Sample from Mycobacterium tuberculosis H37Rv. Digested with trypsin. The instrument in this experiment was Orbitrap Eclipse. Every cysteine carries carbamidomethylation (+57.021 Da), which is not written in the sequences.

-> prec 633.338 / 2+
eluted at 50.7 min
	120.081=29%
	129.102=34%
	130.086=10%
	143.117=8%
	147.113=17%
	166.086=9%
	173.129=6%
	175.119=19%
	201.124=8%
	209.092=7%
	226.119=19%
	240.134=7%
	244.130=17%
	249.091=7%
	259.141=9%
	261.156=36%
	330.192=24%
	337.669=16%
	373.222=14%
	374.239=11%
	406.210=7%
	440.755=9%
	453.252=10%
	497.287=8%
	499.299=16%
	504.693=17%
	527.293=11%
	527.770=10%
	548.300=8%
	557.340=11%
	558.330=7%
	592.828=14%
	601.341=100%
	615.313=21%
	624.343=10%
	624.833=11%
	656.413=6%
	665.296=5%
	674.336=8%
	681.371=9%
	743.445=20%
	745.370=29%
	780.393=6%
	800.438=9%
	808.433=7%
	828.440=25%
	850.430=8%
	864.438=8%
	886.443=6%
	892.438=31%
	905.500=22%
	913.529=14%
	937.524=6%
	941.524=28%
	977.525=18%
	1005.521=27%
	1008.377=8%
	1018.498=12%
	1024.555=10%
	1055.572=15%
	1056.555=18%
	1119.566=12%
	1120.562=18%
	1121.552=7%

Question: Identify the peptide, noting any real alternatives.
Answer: RLQEM(+15.99)AFLNK
Match confidence: 0.99
Next best: -

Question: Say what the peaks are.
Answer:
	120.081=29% [immonium F]
	129.102=34% [y1-H2O]
	130.086=10% [y1-NH3]
	143.117=8% [?]
	147.113=17% [y1]
	166.086=9% [?]
	173.129=6% [?]
	175.119=19% [?]
	201.124=8% [?]
	209.092=7% [?]
	226.119=19% [?]
	240.134=7% [?]
	244.130=17% [y2-NH3]
	249.091=7% [?]
	259.141=9% [?]
	261.156=36% [y2]
	330.192=24% [?]
	337.669=16% [b5++]
	373.222=14% [?]
	374.239=11% [y3]
	406.210=7% [?]
	440.755=9% [?]
	453.252=10% [?]
	497.287=8% [?]
	499.299=16% [a4]
	504.693=17% [?]
	527.293=11% [b4]
	527.770=10% [?]
	548.300=8% [?]
	557.340=11% [?]
	558.330=7% [?]
	592.828=14% [?]
	601.341=100% [precursor-CH4SO++]
	615.313=21% [?]
	624.343=10% [?]
	624.833=11% [precursor-NH3++]
	656.413=6% [?]
	665.296=5% [?]
	674.336=8% [b5]
	681.371=9% [b6-CH4SO]
	743.445=20% [?]
	745.370=29% [b6]
	780.393=6% [?]
	800.438=9% [?]
	808.433=7% [?]
	828.440=25% [b7-CH4SO]
	850.430=8% [?]
	864.438=8% [a7]
	886.443=6% [?]
	892.438=31% [b7]
	905.500=22% [?]
	913.529=14% [?]
	937.524=6% [?]
	941.524=28% [b8-CH4SO]
	977.525=18% [a8]
	1005.521=27% [b8]
	1008.377=8% [?]
	1018.498=12% [?]
	1024.555=10% [?]
	1055.572=15% [b9-CH4SO]
	1056.555=18% [?]
	1119.566=12% [b9]
	1120.562=18% [?]
	1121.552=7% [?]

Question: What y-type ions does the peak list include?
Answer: y1, y2 and y3.

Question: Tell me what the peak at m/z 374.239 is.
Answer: You are looking at y3 at m/z 374.239, which corresponds to the last 3 residues (LNK), charge 1+.

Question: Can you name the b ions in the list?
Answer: b4, b5, b6, b7, b8 and b9.